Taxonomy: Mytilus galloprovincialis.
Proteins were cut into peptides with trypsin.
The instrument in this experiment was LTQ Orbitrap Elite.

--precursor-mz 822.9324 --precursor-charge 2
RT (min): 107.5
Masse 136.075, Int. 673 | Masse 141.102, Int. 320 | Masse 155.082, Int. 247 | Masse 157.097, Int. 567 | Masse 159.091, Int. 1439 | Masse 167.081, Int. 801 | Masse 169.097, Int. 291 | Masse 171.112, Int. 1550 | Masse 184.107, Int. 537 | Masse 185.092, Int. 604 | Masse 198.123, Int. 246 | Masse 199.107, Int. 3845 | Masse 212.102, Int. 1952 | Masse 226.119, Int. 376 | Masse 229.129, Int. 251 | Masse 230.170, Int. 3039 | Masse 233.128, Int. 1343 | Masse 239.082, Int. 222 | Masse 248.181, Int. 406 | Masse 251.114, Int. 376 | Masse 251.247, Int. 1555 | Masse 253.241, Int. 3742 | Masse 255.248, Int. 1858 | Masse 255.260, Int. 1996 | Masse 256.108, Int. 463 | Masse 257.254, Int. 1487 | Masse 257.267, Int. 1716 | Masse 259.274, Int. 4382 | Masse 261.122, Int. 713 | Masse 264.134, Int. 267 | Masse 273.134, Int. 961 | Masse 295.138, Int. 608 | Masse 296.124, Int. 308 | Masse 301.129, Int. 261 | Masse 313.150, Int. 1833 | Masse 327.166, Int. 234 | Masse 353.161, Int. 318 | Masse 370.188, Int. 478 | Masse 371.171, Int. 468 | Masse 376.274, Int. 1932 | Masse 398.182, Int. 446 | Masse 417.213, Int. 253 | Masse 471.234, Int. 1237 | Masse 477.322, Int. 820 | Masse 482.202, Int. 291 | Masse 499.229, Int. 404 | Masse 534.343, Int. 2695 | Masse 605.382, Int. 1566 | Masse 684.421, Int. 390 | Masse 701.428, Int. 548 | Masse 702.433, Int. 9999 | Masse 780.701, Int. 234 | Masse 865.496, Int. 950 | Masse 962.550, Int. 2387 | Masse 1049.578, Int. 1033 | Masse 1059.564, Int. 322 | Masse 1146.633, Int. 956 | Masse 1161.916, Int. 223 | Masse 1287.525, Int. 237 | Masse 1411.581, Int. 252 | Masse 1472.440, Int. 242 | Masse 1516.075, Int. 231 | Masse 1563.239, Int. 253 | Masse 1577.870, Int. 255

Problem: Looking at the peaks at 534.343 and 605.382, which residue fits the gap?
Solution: A gap of 71.039 fits alanine (A), residue mass 71.037.

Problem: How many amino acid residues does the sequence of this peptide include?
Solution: Residue count: 13.

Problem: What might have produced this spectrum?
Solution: TPNWPSPYPAGTK[TMT6plex] (99%)

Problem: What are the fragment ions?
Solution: 136.075 immonium Y | 141.102 PA-CO internal | 157.097 PS-CO internal | 159.091 immonium W | 167.081 PS-H2O internal | 169.097 PA internal | 171.112 a2 | 184.107 PN-CO internal | 185.092 PS internal | 199.107 b2 | 212.102 PN internal | 226.119 PAG internal | 230.170 whole tag | 233.128 PY-CO internal | 261.122 PY internal | 273.134 NW-CO internal | 295.138 b3-H2O | 296.124 b3-NH3 | 301.129 NW internal | 313.150 b3 | 327.166 PAGT internal | 353.161 WPS-H2O internal | 371.171 WPS internal | 376.274 y1 | 398.182 PNW internal | 471.234 a4 | 477.322 y2 | 482.202 b4-NH3 | 499.229 b4 | 534.343 y3 | 605.382 y4 | 684.421 y5-H2O | 702.433 y5 | 865.496 y6 | 962.550 y7 | 1049.578 y8 | 1146.633 y9

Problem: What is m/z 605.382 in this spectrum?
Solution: m/z 605.382 represents y4, namely the last 4 residues (AGTK), charge 1+.

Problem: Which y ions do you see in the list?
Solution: y1, y2, y3, y4, y5, y6, y7, y8 and y9.